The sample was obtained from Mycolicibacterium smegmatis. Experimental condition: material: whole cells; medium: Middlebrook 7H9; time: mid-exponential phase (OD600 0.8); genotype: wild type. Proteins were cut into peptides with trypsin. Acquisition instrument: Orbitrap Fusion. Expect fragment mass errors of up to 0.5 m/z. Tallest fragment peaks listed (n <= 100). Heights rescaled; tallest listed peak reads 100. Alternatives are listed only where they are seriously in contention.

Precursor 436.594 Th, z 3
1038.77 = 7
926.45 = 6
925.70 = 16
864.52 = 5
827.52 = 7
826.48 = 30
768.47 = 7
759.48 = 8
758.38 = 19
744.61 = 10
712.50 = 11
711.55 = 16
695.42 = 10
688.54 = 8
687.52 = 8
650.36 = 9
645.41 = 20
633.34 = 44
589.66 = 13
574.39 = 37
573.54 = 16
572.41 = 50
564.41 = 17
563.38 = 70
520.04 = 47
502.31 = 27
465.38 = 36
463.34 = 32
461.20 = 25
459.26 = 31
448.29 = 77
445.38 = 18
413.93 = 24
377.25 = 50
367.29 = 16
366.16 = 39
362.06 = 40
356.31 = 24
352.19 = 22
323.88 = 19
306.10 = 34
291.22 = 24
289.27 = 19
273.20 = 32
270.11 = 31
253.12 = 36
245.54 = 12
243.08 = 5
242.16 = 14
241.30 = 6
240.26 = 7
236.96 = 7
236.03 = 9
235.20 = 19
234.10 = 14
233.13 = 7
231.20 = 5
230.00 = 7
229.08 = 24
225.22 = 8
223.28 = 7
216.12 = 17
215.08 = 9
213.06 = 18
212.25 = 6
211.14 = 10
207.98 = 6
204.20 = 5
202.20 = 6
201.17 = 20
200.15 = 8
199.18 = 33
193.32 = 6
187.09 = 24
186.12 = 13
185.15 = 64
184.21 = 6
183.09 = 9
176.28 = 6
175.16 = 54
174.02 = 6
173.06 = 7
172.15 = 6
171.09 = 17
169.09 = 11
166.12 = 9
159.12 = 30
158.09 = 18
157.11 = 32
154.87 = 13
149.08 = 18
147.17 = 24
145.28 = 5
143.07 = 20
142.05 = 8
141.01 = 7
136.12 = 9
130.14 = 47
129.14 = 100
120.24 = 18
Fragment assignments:
147.17 → y1
234.10 → y2
291.22 → y3
362.06 → y4
461.20 → y5
574.39 → y6
711.55 → y7
356.31 → y7++
826.48 → y8
413.93 → y8++
463.34 → y9++
1038.77 → y10
520.04 → y10++
171.09 → b2
270.11 → b3
129.14 → y1-H2O
216.12 → y2-H2O
143.07 → a2
242.16 → a3
827.52 → y8 isotope
Putative IDs: {"LGVLVDHLVAGSK": "99%"}
Matched intensity: 27%
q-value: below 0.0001
Protein match: DUF3097 domain-containing protein (MSMEI_2945, I7GAA3)
Position in protein: 161-173
Organism: Mycolicibacterium smegmatis
Precursor neutral mass: 1306.760 Da